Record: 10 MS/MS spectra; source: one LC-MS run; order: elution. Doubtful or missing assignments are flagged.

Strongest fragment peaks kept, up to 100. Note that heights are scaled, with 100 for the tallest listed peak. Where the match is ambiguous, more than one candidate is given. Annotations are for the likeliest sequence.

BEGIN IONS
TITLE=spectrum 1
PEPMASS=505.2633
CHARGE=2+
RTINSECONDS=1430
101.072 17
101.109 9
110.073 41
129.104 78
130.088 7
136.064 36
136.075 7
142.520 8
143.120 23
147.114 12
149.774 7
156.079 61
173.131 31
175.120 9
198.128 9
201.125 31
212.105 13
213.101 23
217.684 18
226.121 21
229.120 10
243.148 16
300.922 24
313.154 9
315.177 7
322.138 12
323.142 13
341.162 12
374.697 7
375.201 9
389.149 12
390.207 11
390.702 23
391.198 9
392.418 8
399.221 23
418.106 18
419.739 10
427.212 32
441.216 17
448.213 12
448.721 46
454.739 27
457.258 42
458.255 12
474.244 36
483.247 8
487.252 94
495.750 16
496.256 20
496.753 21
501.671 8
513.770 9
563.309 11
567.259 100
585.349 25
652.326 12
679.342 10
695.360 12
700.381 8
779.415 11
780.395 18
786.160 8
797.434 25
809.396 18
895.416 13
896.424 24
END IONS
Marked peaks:
  567.259 y5
  156.079 y1
  448.721 y8++
  110.073 immonium H
  173.131 a2
  201.125 b2
  797.434 b7
  896.424 y8
  399.221 b7++
  213.101 y2
  390.702 b7-NH3++
  496.753 parent-NH3++
  496.256 parent-H2O++
  780.395 b7-NH3
  809.396 y7
  101.072 immonium Q
  695.360 y6
  341.162 y3
  779.415 b7-H2O
  390.207 b7-H2O++
  101.109 immonium K
Potential peptides:
1. LSNKPEQGH: high, 99%
Calculated monoisotopic mass: 1008.4989 Da
Mass error: +13.1 ppm
Stretches of unproven order: P5-E6

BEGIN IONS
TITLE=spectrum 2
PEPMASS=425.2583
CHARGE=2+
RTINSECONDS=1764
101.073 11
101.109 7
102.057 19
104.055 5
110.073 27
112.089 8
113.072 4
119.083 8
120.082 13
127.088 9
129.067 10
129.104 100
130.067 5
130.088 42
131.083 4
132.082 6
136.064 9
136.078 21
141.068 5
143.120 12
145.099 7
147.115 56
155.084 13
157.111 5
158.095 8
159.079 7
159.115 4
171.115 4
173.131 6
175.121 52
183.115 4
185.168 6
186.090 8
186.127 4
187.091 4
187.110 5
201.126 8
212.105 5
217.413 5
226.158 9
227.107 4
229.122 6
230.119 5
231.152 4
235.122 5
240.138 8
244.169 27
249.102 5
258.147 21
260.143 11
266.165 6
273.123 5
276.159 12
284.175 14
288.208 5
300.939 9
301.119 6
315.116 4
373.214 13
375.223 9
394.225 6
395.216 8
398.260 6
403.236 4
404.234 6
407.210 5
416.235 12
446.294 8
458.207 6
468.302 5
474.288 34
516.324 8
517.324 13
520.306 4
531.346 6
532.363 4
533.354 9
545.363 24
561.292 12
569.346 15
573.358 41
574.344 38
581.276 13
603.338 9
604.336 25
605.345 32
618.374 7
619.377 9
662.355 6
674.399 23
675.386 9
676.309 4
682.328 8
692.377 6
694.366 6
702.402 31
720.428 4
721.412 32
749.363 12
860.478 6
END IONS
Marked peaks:
  129.104 y1-H2O
  147.115 y1
  130.088 y1-NH3
  573.358 b5
  474.288 b4
  702.402 b6
  545.363 a5
  674.399 y6-H2O
  258.147 y2-H2O
  102.057 immonium E
  120.082 immonium F
  276.159 y2
  675.386 y6-NH3
  375.223 b3
  446.294 a4
  112.089 immonium R-NH3
  101.109 immonium K
Potential peptides:
1. RFAVVEK with an M+1 precursor: fairly high, 85%
Calculated monoisotopic mass: 847.4916 Da
From protein: Elongation factor Ts (tsf, A0A9Q3T072)
Organism: Leuconostoc gasicomitatum
Stretches of unproven order: R1-A3

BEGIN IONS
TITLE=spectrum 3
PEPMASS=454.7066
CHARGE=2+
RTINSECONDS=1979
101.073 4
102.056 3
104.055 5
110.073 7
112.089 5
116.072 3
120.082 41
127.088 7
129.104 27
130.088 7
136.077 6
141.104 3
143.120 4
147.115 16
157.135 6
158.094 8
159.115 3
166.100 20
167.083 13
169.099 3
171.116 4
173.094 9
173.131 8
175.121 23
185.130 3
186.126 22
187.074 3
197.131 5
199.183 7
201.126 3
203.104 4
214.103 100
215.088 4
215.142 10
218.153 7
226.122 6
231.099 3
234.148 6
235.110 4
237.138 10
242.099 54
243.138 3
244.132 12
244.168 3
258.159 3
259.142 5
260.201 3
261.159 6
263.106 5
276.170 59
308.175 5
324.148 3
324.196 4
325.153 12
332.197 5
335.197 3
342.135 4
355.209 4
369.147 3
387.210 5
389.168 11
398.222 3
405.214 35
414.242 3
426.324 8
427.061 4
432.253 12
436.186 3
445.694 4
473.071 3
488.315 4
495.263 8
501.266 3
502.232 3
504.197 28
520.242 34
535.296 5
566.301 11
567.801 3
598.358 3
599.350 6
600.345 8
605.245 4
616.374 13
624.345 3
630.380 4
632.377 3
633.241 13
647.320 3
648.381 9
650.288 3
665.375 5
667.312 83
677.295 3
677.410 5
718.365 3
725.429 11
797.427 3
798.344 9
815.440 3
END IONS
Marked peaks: nothing assigned
Potential peptides: unknown

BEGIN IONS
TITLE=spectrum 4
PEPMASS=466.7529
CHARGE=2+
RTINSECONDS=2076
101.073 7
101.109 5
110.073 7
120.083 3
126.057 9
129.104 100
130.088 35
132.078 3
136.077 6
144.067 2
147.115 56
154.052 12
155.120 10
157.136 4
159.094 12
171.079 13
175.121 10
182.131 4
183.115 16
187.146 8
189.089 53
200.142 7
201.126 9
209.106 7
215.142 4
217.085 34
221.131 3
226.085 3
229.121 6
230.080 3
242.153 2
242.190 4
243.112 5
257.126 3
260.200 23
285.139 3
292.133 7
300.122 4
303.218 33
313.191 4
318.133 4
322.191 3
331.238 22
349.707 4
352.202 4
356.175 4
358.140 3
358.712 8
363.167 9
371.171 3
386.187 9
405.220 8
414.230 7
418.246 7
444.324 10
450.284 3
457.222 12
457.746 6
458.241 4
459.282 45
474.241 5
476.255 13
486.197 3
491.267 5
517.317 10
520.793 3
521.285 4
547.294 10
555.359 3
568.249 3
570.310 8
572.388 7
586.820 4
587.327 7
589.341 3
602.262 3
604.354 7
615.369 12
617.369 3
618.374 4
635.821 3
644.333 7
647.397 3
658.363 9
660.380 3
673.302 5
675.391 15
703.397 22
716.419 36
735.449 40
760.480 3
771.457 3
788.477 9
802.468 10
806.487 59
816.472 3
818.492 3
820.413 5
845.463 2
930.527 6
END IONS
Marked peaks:
  129.104 y1-H2O
  147.115 y1
  189.089 a2
  716.419 y6
  130.088 y1-NH3
  217.085 b2
  260.200 y2
  331.238 y3
  615.369 y5
  457.222 internal-TFHA
  386.187 internal-TFH
  358.712 y6++
  414.230 y7-H2O++
  110.073 immonium H
  457.746 parent-H2O++
  673.302 b6
  101.109 immonium K
  356.175 internal-FHA
  318.133 b3
  242.190 y2-H2O
  349.707 y6-H2O++
  300.122 b3-H2O
  458.241 parent-NH3++
  322.191 internal-HAL
  120.083 immonium F
  602.262 b5
  450.284 y4-H2O
  845.463 y7
Potential peptides:
1. SETFHALK: high, 99%
Calculated monoisotopic mass: 931.4763 Da
Mass error: +16.0 ppm
Stretches of unproven order: F4-H5

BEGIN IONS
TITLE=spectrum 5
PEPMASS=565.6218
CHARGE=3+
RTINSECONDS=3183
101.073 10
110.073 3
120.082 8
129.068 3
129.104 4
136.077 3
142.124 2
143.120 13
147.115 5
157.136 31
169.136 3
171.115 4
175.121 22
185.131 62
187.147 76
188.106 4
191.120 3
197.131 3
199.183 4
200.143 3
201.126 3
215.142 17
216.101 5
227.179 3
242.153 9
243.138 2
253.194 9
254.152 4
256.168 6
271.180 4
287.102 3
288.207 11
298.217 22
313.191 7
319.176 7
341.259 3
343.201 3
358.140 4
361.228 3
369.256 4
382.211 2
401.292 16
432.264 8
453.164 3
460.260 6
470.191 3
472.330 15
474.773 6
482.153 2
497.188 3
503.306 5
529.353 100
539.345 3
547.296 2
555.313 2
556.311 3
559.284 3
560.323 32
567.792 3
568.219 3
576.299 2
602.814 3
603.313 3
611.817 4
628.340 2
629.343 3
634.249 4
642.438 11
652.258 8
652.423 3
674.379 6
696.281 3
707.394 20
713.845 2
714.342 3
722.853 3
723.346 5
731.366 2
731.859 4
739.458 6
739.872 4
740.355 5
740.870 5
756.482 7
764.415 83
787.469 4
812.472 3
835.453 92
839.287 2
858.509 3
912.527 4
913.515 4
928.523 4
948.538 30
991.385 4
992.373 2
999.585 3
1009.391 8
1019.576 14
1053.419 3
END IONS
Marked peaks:
  529.353 y5
  187.147 a2
  175.121 y1
  298.217 internal-ALL
  215.142 b2
  401.292 y3
  472.330 y4
  288.207 y2
  642.438 y6
  101.073 immonium Q
  242.153 internal-IGA
  756.482 y7
  739.458 y7-NH3
  358.140 internal-AGDN
  731.859 y14-H2O++
  271.180 y2-NH3
  197.131 b2-H2O
  287.102 internal-GDN
  1053.419 b10
  696.281 b6
  497.188 b4
  482.153 internal-E(+23.96)EAQ
  555.313 y11-H2O++
Potential peptides:
1. TLEEAQAGDNIGALLR with an aluminium ion in place of three protons (+23.958 Da) (unlocalised): fairly high, 90%

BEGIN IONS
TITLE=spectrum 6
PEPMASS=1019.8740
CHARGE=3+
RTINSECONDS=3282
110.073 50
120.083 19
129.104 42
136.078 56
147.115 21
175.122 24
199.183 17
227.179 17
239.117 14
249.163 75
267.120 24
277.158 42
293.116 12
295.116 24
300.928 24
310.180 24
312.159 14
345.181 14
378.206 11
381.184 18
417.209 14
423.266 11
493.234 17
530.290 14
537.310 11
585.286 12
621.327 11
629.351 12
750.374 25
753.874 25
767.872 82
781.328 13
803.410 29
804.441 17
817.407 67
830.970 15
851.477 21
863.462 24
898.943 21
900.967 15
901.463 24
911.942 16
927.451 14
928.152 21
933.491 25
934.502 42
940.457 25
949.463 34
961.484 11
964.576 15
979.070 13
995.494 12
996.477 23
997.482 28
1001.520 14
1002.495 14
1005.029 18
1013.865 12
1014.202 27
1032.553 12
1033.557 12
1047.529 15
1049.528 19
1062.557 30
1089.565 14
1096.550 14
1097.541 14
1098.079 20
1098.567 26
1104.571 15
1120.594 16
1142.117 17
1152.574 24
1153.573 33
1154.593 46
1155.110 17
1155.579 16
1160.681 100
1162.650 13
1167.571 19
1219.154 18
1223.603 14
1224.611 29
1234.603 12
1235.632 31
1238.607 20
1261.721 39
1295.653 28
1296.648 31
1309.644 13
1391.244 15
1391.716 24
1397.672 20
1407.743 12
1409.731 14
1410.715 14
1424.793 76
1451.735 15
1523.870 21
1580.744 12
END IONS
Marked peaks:
  1160.681 y10
  767.872 b13++
  1424.793 y12
  249.163 a2
  817.407 b14++
  136.078 immonium Y
  110.073 immonium H
  277.158 b2
  129.104 y1-H2O
  934.502 b8
  1261.721 y11
  949.463 b16++
  1062.557 y18++
  1014.202 parent-NH3+++
  940.457 b16-H2O++
  750.374 b6
  863.462 b7
  310.180 y2
  898.943 b15++
  851.477 y7
  147.115 y1
  1523.870 y13
  1098.079 y19++
  1397.672 b12
  1049.528 b9
  1005.029 y17++
  1219.154 y21++
  493.234 b4
  830.970 y14++
  1047.529 b18++
  1391.244 y24++
  1089.565 y19-NH3++
  345.181 internal-TDK
  1309.644 b23-NH3++
  1013.865 parent-H2O+++
  621.327 b5
  537.310 y4
  423.266 y3
  378.206 b3
Potential peptides:
1. YITDKELAN(+0.98)GYQHVYTPVLSNLNLYK: high, 98%
Calculated monoisotopic mass: 3056.5495 Da
Mass error: +16.6 ppm
Stretches of unproven order: Y1-I2, G10-Q12, P17-V18, S20-L22

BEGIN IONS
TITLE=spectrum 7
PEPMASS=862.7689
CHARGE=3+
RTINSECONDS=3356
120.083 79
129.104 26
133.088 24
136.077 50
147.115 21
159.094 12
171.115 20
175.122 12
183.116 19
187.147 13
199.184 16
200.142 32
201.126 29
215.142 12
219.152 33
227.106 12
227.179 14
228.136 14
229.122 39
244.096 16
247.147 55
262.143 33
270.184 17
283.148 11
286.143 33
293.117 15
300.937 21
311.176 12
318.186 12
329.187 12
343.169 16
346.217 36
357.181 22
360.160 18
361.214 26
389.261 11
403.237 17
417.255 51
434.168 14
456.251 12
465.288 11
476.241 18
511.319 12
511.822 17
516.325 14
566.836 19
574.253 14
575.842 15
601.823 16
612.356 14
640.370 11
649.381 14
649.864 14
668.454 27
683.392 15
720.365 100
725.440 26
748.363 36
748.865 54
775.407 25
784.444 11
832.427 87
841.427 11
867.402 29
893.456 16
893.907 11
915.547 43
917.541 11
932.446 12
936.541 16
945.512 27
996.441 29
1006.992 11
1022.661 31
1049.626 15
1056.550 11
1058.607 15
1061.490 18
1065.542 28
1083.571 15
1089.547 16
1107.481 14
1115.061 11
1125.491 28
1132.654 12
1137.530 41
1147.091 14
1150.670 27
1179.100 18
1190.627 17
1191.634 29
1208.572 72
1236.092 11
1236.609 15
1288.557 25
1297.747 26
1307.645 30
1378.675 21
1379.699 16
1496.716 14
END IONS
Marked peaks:
  720.365 y6
  120.083 immonium F
  136.077 immonium Y
  229.122 b2
  262.143 y2
  286.143 b3
  201.126 a2
  996.441 y8
  867.402 y7
  1125.491 y9
  1150.670 b11
  1297.747 b12
  129.104 y1-H2O
  725.440 b7
  361.214 y3
  1288.557 y10
  357.181 b4
  147.115 y1
  566.836 b11-H2O++
  476.241 y4
  360.160 internal-PFD
  1061.490 y9-CH4SO
  1179.100 y20++
  403.237 b8-NH3++
  244.096 internal-DGA
  936.541 b9
  575.842 b11++
  1236.609 y21++
  1049.626 b10
  1147.091 y20-CH4SO++
  1107.481 y9-H2O
  228.136 internal-GAV
  649.381 b12++
  329.187 a4
  456.251 b5
  932.446 y8-CH4SO
  1132.654 b11-H2O
  640.370 b12-H2O++
  1115.061 y18++
Potential peptides:
1. LDGAVLRPNITFYEEM(+15.99)PFDVDK with an M+1 precursor: high, 99%
Calculated monoisotopic mass: 2584.2519 Da
From protein: protein acetyllysine N-acetyltransferase (C122C_0767, A0A9Q3SZ70)
Organism: Leuconostoc gasicomitatum
Stretches of unproven order: L6-R7, P8-N9, P17-F18

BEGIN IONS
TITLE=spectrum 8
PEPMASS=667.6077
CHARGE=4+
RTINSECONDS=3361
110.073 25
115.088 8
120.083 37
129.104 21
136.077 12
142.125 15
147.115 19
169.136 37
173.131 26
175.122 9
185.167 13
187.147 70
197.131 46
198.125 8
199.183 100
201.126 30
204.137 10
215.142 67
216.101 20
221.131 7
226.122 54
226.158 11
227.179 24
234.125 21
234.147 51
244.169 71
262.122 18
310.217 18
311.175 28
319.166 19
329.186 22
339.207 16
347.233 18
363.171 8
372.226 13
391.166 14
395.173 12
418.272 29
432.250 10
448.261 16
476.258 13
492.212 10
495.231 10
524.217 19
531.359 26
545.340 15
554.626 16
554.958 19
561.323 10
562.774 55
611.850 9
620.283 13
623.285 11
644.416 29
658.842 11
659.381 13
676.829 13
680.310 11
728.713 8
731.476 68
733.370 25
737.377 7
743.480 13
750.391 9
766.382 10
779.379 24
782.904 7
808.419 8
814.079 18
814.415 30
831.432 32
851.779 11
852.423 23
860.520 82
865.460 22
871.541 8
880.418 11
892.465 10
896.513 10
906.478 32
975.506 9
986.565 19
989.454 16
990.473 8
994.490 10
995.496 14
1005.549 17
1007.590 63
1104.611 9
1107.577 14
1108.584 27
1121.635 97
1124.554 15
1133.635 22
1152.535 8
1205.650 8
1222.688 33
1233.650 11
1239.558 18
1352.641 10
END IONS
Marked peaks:
  199.183 a2
  244.169 y2
  120.083 immonium F
  906.478 b9
  831.432 y14++
  814.415 y22+++ iso1
  311.175 b6++
  110.073 immonium H
  733.370 y12++
  227.179 b2
  129.104 y1-H2O
  147.115 y1
  554.958 y14+++ iso1
  1239.558 y10
  310.217 internal-PVI
  814.079 y22+++
  1005.549 b10
  554.626 y14+++
  989.454 y8
  676.829 y11++
  620.283 y10++
  476.258 y4
  136.077 immonium Y
  395.173 internal-DAAH
  226.158 y2-H2O
  851.779 y23+++
  495.231 y8++
  1352.641 y11
  750.391 b7
  1152.535 y9
  808.419 b22+++
  782.904 y13++
  737.377 y6
Potential peptides:
1. IIDAAHEVGVPVILSYHDFNMTPK with an M+1 precursor: high, 99%
Calculated monoisotopic mass: 2665.3574 Da
Stretches of unproven order: D3-H6, V8-G9, H17-D18, F19-N20, M21-T22

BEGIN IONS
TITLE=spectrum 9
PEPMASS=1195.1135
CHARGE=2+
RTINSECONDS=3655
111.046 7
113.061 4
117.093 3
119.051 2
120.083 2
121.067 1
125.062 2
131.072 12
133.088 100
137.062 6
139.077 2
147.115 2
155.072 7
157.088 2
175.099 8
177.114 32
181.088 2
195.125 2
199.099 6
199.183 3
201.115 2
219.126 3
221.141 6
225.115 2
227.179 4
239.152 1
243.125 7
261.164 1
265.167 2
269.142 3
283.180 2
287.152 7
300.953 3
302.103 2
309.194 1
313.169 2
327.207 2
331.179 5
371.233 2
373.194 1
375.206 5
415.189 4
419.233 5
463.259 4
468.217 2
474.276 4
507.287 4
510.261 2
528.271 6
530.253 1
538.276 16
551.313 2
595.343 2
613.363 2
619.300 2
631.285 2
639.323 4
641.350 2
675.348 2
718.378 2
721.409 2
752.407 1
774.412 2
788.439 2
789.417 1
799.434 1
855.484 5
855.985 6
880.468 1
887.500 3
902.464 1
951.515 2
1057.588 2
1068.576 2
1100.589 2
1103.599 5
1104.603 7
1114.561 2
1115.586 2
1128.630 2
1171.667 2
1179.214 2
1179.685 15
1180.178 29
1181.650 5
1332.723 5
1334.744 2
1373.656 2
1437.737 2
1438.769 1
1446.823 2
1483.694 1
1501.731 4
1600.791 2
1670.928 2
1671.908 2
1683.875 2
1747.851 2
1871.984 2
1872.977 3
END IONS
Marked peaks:
  538.276 y4
  528.271 b5
  474.276 y4-CH4SO
  639.323 y5
  227.179 b2
  199.183 a2
  887.500 b8
  510.261 b5-H2O
  641.350 b6
  1114.561 y9
  788.439 b7
  951.515 y8
  120.083 immonium F
  613.363 a6
  147.115 y1
  752.407 y6
  1483.694 y12-NH3
  880.468 y7
Potential peptides:
1. ILEGDIFVQEEYAQLTPM(+15.99)FK with an M+2 precursor: medium, 65%
2. ILEGDIFVQ(+0.98)EEYAQLTPM(+15.99)FK with an M+1 precursor: very low, 25%
The 1 Da shift has two readings: isotope or deamidation.

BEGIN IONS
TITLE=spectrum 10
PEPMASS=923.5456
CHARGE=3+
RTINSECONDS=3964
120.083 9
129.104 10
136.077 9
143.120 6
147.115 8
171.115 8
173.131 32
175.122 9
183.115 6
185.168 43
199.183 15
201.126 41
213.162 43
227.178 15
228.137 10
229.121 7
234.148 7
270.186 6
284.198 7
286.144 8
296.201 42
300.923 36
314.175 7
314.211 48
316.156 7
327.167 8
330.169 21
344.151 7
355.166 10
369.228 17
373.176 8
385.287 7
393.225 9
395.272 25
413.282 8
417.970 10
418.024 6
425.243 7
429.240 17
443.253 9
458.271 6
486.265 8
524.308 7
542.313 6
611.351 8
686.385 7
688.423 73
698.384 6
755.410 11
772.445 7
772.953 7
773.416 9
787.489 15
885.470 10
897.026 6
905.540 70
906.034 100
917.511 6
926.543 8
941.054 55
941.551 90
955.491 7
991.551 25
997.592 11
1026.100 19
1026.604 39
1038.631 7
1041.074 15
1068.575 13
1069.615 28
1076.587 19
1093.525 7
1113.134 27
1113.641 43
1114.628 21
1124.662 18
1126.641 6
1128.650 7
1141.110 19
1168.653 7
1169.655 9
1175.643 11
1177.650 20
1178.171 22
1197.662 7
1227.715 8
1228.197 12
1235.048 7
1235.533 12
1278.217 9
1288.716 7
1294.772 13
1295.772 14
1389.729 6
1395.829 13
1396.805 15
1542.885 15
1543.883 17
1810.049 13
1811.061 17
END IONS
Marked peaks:
  906.034 y17++ iso1
  941.551 y18++ iso1
  688.423 y6
  905.540 y17++
  941.054 y18++
  314.211 b3
  1113.641 y22++ iso1
  185.168 a2
  213.162 b2
  296.201 b3-H2O
  1026.604 y20++ iso1
  1069.615 y21++
  1113.134 y22++
  395.272 b4-H2O
  330.169 internal-TVE
  1177.650 y23++
  1026.100 y20++
  1124.662 y10
  1811.061 y17 iso1
  1543.883 y14 iso1
  429.240 internal-VTVE
  787.489 y7
  1542.885 y14
  1295.772 y12 iso1
  1810.049 y17
  1294.772 y12
  1395.829 y13
  755.410 b8-H2O
  997.592 y19++
  773.416 b8
  175.122 y1
  393.225 y3
  120.083 immonium F
  611.351 b6-H2O
  413.282 b4
  524.308 b5-H2O
  1168.653 y23-H2O++
  385.287 a4
  542.313 b5
  897.026 y17-NH3++
  698.384 b7-H2O
Potential peptides:
1. IVTVESSGIAPAVFTGLSLHVPVVFAR with an M+2 precursor: fairly high, 90%
Calculated monoisotopic mass: 2765.5480 Da
From protein: Xanthine phosphoribosyltransferase (xpt, A0ABM9V4L2)
Organism: Leuconostoc gasicomitatum
Stretches of unproven order: I1-V2, P11-V13, G16-L17, S18-H20, P22-V24, F25-A26

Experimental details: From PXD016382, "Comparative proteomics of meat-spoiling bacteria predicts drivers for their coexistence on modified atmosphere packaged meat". Experimental condition: material: bacterial cells; medium: meat simulation medium; time: exponential growth phase. The digest was prepared with trypsin. The measurements used Q Exactive HF-X as the mass spectrometer and HCD for fragmentation.